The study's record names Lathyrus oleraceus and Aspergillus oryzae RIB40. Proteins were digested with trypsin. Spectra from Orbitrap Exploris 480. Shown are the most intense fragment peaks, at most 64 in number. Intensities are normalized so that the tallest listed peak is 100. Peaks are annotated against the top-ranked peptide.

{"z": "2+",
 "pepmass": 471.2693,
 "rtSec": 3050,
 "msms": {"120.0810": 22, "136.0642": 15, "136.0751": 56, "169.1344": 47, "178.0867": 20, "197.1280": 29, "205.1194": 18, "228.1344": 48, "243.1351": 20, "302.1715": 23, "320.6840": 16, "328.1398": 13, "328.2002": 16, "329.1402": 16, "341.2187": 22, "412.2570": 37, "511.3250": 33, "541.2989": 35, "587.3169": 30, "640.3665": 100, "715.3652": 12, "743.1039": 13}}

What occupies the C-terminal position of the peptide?
S = serine.

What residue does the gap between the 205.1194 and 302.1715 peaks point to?
The gap comes to 97.0521. The residue that fits is proline (P), residue mass 97.0528.

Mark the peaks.
205.1194	y2
302.1715	y3
228.1344	b2
341.2187	b3
412.2570	b4
511.3250	b5
640.3665	b6
169.1344	internal PV-CO
197.1280	internal PV

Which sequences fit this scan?
VQLAVEPVS
Match confidence: firm
Alternative assignments: -